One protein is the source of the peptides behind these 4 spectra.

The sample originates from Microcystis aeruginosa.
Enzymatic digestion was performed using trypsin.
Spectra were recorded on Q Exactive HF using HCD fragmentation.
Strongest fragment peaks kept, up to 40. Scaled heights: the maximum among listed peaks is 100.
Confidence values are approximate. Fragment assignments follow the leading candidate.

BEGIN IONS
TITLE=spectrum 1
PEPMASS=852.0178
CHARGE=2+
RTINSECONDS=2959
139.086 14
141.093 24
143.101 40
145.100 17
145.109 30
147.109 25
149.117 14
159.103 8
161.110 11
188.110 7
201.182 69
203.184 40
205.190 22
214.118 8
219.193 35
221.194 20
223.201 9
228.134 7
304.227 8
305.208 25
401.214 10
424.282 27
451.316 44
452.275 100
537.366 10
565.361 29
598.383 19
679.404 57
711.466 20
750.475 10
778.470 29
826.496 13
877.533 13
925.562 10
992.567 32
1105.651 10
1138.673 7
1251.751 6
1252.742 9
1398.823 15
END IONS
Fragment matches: 214.118 = internal-NV, 228.134 = internal-IN, 424.282 = a1, 451.316 = y1, 452.275 = b1, 537.366 = a2, 565.361 = b2, 598.383 = y2, 679.404 = b3, 711.466 = y3, 750.475 = a4, 778.470 = b4, 826.496 = y4, 877.533 = b5, 925.562 = y5, 992.567 = b6, 1105.651 = b7, 1138.673 = y7, 1251.751 = y8
Best match: [+304.2054]-FINVVDLFK[+304.2054] [99%]

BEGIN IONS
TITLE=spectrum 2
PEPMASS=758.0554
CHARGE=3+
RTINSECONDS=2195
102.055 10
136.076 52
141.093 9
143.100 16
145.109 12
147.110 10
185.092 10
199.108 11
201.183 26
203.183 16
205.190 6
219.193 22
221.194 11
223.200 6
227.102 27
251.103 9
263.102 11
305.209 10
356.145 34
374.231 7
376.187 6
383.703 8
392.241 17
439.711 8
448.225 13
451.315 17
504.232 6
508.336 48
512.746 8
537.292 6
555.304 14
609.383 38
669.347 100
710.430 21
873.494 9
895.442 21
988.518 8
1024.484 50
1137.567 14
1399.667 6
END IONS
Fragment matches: 102.055 = E immonium, 136.076 = Y immonium, 199.108 = internal-PE-CO, 227.102 = internal-PE, 263.102 = internal-FD, 305.209 = cleaved tag, 356.145 = internal-PEE, 376.187 = internal-LFD, 392.241 = b1, 451.315 = y1, 508.336 = y2, 537.292 = b2-H2O, 555.304 = b2, 609.383 = y3, 669.347 = b3, 710.430 = y4, 873.494 = y5, 895.442 = b5, 988.518 = y6, 1024.484 = b6, 1137.567 = b7, 1399.667 = b9
Best match: [+304.2054]-SYNPEELFDYTTGK[+304.2054] [99%]

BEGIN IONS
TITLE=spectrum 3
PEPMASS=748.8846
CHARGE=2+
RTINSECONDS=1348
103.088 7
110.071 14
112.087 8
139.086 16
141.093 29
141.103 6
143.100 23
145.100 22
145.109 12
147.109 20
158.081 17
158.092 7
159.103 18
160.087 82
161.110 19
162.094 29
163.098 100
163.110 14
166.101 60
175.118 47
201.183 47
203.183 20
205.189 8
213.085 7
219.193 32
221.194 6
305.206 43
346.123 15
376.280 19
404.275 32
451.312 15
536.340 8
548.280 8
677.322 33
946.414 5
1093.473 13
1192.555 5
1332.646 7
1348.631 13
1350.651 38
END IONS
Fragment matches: 112.087 = R-NH3 immonium, 158.092 = y1-NH3, 175.118 = y1, 376.280 = a1, 404.275 = b1, 548.280 = y5, 677.322 = y6, 946.414 = y9, 1093.473 = y10
Best match: [+304.2054]-VFGPDETASNR [99%]

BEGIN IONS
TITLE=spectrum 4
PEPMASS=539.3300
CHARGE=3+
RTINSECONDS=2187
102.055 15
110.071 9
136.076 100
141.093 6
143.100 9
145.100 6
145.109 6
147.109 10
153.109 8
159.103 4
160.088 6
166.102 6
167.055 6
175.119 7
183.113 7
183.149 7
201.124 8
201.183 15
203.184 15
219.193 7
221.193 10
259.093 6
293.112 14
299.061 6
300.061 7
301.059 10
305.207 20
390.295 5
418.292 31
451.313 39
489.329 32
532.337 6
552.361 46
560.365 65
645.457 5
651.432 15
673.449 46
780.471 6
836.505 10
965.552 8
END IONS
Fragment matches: 102.055 = E immonium, 136.076 = Y immonium, 183.113 = internal-VT-H2O, 201.124 = internal-VT, 293.112 = internal-YE, 305.207 = cleaved tag, 390.295 = a1, 418.292 = b1, 451.313 = y1, 489.329 = b2, 552.361 = y2, 560.365 = b3, 645.457 = a4, 651.432 = y3, 673.449 = b4, 780.471 = y4, 836.505 = b5, 965.552 = b6
Best match: [+304.2054]-LAALYEVTK[+304.2054] [99%]

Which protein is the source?
Probable phosphoketolase (MAE_34870, B0JMM4).

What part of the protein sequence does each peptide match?
SYNPEELFDYTTGK (341-354), VFGPDETASNR (428-438), LAALYEVTK (439-447), FINVVDLFK (670-678).

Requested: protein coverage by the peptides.
43/806 residues (5%).